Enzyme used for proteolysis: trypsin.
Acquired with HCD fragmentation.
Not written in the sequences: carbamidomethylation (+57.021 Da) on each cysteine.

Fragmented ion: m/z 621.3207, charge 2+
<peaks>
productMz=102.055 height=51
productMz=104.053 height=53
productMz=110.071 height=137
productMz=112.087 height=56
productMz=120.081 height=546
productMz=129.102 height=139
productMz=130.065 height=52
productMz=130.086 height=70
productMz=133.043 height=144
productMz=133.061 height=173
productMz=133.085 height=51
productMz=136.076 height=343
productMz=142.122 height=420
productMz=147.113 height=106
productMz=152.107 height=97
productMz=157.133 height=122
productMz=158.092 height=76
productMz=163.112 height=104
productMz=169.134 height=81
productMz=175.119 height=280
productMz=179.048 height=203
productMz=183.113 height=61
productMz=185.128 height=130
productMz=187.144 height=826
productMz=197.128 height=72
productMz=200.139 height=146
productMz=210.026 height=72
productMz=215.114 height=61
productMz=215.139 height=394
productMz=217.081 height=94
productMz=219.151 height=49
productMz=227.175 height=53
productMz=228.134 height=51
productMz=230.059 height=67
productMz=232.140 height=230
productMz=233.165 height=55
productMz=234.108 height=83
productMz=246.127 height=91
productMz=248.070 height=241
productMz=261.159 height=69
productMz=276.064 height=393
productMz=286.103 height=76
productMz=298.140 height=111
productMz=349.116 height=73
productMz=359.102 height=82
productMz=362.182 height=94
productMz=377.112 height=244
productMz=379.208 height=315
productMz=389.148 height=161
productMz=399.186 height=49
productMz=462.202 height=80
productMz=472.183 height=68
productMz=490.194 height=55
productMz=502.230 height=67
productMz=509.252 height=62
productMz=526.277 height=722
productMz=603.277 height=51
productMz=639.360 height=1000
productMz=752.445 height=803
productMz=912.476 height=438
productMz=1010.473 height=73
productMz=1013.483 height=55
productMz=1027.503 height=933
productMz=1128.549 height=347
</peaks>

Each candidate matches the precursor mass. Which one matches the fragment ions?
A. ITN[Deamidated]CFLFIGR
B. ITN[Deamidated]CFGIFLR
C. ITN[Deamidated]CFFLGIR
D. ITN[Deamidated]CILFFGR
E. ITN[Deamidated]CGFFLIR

D - ITN[Deamidated]CILFFGR. Matched fragment ions of the b and y series: 8 for A, 7 for B, 7 for C, 12 for D and 7 for E.

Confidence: 99%
Identified fragments: Imm-R-NH3 = 112.087 | Imm-F = 120.081 | Imm-C(cam) = 133.043 | y1-NH3 = 158.092 | y1 = 175.119 | a2 = 187.144 | b2-H2O = 197.128 | y2-NH3 = 215.114 | b2 = 215.139 | int(TN[Deamidated]) = 217.081 | int(IL) = 227.175 | y2 = 232.140 | int(LF-CO) = 233.165 | int(N[Deamidated]C-CO) = 248.070 | int(LF) = 261.159 | int(N[Deamidated]C) = 276.064 | int(TN[Deamidated]C-H2O) = 359.102 | y3-NH3 = 362.182 | int(TN[Deamidated]C) = 377.112 | y3 = 379.208 | int(N[Deamidated]CI) = 389.148 | a4 = 462.202 | b4-H2O = 472.183 | b4 = 490.194 | int(N[Deamidated]CIL) = 502.230 | y4-NH3 = 509.252 | y4 = 526.277 | b5 = 603.277 | y5 = 639.360 | y6 = 752.445 | y7 = 912.476 | y8-NH3 = 1010.473 | y8 = 1027.503 | y9 = 1128.549